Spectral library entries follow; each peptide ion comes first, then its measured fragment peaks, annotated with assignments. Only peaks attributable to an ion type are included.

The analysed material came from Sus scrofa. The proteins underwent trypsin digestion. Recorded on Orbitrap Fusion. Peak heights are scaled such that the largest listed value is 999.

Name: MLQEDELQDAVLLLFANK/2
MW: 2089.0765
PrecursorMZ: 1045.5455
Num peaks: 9
217.139 349 a_2
261.158 340 y_2
332.195 667 y_3
373.193 335 b_3
479.265 999 y_4
592.349 746 y_5
818.522 558 y_7
1103.656 394 y_10
1231.717 718 y_11
Probability correct: 0.99